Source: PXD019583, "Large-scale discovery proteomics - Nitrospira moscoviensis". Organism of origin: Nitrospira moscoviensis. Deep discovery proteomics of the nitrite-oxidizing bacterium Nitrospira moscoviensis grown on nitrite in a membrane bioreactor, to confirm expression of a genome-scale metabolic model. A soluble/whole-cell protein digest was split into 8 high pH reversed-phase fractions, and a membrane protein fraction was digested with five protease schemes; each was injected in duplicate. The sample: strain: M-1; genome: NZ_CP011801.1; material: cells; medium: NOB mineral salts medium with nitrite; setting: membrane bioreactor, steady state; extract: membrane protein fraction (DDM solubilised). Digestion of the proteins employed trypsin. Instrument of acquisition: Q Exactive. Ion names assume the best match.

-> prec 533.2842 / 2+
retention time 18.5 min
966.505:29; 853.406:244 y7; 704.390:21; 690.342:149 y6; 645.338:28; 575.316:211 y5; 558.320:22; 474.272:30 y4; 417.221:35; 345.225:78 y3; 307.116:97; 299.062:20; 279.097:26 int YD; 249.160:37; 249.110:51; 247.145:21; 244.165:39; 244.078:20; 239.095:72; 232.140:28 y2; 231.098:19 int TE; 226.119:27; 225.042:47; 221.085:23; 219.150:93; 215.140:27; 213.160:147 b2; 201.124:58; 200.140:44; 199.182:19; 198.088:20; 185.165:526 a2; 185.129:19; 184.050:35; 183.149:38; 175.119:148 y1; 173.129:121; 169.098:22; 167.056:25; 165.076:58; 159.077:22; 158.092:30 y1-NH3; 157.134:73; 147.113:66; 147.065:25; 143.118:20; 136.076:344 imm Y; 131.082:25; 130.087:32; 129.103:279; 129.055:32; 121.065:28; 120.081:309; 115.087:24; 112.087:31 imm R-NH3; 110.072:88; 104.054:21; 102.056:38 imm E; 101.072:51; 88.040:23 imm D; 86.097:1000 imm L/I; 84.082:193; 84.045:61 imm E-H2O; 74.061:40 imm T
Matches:
* VLYDTEIGR: high
Chemical formula: C47H76N12O16
Error: +3.4 ppm
Intensity explained: 56%
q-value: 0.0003
Protein's organism: Nitrospira moscoviensis
Observed mass: 1064.554 Da
Stretches of unproven order: V1-L2